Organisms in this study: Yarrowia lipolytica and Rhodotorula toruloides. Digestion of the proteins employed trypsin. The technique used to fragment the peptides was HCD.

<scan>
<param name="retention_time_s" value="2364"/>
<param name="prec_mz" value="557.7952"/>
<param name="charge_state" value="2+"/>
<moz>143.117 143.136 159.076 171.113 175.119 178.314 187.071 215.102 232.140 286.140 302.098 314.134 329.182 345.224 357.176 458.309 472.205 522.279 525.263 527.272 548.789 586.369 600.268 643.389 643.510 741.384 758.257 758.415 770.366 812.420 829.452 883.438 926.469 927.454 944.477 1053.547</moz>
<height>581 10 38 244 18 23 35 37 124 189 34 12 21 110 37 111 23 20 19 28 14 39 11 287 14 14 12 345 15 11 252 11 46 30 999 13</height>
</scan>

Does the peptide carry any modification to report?
Nope.

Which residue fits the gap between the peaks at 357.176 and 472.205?
The observed gap, 115.029, agrees with the residue mass of aspartate (D), 115.027.

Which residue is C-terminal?
Residue: arginine (R).

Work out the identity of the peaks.
y1 +R at 175.119 | y2 +G at 232.140 | y3 +L at 345.224 | y4 +I at 458.309 | y5 +Q at 586.369 | y6 +G at 643.389 | y7 +D at 758.415 | y8 +A at 829.452 | y9 +D at 944.477 | y10 2+ +V at 522.279 | b2 +AV at 171.113 | b3 +D at 286.140 | b4 +A at 357.176 | b5 +D at 472.205 | b8 +GQI at 770.366 | y7-NH3 at 741.384 | y8-NH3 at 812.420 | y9-H2O at 926.469 | y9-NH3 at 927.454 | a2 at 143.117 | a4 at 329.182 | prec-H2O 2+ at 548.789 | internal DA-CO at 159.076 | internal DA at 187.071 | internal VD at 215.102 | internal DAD at 302.098

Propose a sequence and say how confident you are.
AVDADGQILGR
Est. probability: 99%

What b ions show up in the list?
b2, b3, b4, b5 and b8.